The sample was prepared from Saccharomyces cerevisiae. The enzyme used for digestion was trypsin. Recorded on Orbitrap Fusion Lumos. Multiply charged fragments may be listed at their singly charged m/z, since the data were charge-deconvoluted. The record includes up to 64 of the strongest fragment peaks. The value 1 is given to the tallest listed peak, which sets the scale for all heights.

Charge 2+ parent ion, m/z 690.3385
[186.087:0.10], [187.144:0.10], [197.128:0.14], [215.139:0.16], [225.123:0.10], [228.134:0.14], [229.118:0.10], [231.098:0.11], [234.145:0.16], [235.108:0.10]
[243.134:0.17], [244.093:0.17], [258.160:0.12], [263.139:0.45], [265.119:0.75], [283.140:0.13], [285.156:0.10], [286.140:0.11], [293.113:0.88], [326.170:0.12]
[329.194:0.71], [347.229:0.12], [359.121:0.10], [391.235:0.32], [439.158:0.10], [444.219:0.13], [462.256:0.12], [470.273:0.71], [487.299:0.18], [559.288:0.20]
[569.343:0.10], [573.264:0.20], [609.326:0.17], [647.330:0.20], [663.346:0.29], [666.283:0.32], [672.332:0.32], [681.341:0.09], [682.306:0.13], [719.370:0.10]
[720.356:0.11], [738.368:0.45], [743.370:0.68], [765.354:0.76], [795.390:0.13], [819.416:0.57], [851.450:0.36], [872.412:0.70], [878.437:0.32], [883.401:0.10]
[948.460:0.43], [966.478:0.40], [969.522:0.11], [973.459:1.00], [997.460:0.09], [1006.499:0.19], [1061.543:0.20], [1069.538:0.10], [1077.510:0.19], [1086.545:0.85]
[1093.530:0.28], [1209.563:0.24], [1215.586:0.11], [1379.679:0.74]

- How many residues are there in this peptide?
  Number of residues: 12.

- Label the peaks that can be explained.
  234.145 y2 +SK, 347.229 y3 +L, 462.256 y4 +D, 609.326 y5 +F, 738.368 y6 +E, 851.450 y7 +I, 966.478 y8 +D, 1209.563 y10 +DQ, 286.140 b3 +GLD, 720.356 y6-H2O, 948.460 y8-H2O, 1077.510 y9-NH3, 1379.679 p

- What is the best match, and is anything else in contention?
  GLDQDIEFDLSK
Estimated probability: 0.99

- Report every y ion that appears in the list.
  y2, y3, y4, y5, y6, y7, y8 and y10.